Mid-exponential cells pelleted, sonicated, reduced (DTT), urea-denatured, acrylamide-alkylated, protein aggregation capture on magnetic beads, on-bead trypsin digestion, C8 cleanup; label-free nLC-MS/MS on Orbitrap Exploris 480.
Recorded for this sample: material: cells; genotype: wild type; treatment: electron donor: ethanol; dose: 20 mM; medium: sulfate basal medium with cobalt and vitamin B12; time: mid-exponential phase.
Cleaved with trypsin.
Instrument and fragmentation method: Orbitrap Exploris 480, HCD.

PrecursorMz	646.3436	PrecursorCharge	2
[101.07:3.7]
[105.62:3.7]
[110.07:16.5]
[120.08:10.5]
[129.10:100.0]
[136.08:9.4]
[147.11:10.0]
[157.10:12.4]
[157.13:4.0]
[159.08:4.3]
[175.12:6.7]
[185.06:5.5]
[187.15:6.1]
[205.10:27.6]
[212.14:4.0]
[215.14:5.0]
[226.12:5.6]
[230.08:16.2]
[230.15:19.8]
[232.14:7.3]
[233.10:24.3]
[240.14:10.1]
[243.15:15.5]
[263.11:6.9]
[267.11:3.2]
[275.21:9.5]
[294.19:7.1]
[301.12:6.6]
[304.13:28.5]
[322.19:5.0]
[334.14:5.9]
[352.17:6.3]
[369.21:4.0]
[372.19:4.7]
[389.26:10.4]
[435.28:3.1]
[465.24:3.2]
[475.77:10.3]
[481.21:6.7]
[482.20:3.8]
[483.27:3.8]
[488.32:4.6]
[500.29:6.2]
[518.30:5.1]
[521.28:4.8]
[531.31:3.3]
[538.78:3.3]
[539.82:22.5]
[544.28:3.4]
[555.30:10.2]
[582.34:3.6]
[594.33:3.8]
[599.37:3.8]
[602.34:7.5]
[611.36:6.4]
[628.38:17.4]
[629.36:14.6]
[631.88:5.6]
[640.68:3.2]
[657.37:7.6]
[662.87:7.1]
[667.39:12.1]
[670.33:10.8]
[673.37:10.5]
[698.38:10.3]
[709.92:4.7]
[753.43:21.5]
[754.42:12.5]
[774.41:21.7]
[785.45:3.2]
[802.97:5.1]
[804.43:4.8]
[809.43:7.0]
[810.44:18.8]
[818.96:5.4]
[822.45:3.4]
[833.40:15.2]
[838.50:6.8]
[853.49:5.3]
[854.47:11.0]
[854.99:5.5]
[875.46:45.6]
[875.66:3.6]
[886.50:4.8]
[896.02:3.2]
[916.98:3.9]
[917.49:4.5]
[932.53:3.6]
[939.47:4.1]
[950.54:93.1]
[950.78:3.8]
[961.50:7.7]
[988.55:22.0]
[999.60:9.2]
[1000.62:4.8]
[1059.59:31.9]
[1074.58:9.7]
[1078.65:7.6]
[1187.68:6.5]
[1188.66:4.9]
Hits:
  TMALTTANEALR: almost certain, 99%
Elemental formula: C53H94N16O19S
Theoretical neutral mass: 1290.6602 Da
Precursor mass error: +9.6 ppm
Explained intensity: 20%
Cleavages seen: 6 of 11
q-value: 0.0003
Protein match: histidine kinase (C3Y92_03230, A0A4P6HIF2)
Location: 316-327
What each peak is:
* 175.12 = y1
* 205.10 = a2
* 233.10 = b2
* 304.13 = b3
* 673.37 = y6
* 774.41 = y7
* 875.46 = y8
* 988.55 = y9
* 1059.59 = y10
Looks chimeric with: ITKPVSPYIFK/2 at m/z 646.89, with y1 147.11, b2 215.14, y2 294.19, y5 667.39, y6 754.42, y7 853.49, y8 950.54